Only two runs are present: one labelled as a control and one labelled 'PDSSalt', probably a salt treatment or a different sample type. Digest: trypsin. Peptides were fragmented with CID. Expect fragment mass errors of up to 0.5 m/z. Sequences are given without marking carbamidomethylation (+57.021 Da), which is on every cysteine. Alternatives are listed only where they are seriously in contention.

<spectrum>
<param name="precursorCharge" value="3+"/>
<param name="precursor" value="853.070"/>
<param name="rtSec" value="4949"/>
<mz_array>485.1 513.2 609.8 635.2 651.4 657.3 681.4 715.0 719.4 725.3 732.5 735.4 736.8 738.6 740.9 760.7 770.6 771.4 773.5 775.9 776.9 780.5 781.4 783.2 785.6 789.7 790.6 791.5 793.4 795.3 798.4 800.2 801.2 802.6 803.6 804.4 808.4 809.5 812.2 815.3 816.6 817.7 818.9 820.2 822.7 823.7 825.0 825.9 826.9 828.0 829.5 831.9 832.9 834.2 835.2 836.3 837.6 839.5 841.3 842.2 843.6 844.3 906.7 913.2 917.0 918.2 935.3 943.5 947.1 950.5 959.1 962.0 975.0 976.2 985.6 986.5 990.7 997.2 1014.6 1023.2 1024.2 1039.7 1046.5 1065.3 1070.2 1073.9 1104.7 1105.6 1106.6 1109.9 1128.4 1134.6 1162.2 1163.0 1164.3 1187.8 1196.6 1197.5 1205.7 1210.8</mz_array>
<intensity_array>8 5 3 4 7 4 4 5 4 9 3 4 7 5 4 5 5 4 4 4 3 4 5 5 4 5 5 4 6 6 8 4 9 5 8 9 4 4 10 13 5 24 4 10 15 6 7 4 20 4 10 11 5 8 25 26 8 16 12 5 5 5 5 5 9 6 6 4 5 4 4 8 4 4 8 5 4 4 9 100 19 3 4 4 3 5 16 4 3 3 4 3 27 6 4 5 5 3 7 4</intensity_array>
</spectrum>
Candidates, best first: {"FSDYPDIGTLHDNFVNAVETFR": "very high, 99%"}
Modifications: none | Matched intensity: 29% | Neutral mass: 2556.188 Da
Fragment ions:
y5: 651.4
y7 +NA: 836.3
y14++: 831.9
y16++ +IG: 917.0
y18++ +PD: 1023.2
y19++ +Y: 1104.7
y20++ +D: 1162.2
y21+++ +S: 804.4
b4: 513.2
b6 +PD: 725.3
b14++: 812.2